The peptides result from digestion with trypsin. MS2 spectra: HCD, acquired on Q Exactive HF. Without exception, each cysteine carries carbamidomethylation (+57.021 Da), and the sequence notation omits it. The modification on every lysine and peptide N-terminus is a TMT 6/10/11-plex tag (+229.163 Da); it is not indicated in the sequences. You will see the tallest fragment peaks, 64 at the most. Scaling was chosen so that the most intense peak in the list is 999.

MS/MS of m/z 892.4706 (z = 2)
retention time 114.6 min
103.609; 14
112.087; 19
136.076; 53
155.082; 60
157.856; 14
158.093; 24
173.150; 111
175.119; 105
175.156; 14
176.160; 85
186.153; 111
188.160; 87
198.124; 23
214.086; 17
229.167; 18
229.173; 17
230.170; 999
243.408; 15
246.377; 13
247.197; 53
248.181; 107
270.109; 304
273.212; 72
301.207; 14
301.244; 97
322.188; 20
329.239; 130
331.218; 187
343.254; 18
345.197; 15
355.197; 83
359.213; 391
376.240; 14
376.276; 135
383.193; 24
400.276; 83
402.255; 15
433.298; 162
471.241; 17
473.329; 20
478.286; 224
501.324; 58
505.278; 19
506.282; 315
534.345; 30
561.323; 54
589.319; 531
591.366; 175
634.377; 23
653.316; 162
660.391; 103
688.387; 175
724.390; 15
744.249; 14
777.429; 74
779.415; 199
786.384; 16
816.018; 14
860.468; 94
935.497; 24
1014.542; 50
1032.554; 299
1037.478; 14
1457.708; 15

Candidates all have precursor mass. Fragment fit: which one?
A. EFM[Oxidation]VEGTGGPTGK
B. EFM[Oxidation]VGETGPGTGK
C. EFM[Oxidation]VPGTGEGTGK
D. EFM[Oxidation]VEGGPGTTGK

C, peptide EFM[Oxidation]VPGTGEGTGK. The number of matched b and y ions is 7 for A, 8 for B, 10 for C and 7 for D.

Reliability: very high, 99%
Identified fragments:
tag ion 230.170
a1 331.218
VPGT internal 355.197
b1 359.213
y1 376.276
y2 433.298
a2 478.286
b2 506.282
y3 534.345
b3-CH4SO 589.319
y4 591.366
b3 653.316
b4-CH4SO 688.387
y6 777.429
y7-H2O 860.468
y8 935.497
y9-H2O 1014.542
y9 1032.554